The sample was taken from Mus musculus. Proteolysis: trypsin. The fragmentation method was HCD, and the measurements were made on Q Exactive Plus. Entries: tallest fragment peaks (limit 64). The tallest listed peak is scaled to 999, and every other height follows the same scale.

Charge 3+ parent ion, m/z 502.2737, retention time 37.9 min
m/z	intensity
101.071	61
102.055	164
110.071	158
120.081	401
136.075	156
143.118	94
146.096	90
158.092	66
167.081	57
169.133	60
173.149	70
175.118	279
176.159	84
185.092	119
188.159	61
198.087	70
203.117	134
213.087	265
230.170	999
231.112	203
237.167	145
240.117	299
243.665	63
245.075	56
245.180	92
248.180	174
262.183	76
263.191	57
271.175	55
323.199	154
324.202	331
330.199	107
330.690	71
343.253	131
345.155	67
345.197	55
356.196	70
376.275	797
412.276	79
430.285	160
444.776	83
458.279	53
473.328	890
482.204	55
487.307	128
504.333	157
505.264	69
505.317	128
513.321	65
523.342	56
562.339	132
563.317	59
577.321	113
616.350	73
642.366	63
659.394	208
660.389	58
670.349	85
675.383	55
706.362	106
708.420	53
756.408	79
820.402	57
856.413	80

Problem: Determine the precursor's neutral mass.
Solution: 1503.799 Da [(m/z − 1.00728) × 3].

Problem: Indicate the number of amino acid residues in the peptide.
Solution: A total of 9 residues.

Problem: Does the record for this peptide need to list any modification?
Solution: Yes. Mods: a TMT 6/10/11-plex tag on the N-terminus, oxidation on M3 and a TMT 6/10/11-plex tag on K9.

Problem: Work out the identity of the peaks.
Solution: {"230.170": "whole tag", "473.328": "y2", "376.275": "y1", "102.055": "immonium E", "430.285": "b2", "237.167": "y2++", "343.253": "b1", "577.321": "b3", "706.362": "b4", "756.408": "b5-CH4SO", "412.276": "b2-H2O", "513.321": "b3-CH4SO", "642.366": "b4-CH4SO", "820.402": "b5"}

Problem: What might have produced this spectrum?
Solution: (tmt)-LSM(ox)ENPDPK(tmt)
ID confidence: secure

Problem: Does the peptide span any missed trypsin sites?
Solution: Zero missed sites.

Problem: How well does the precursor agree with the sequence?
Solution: The theoretical m/z is 502.2742, which gives an error of -1.1 ppm.

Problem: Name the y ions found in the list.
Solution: y1 and y2.

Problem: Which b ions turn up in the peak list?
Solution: b1, b2, b3, b4 and b5.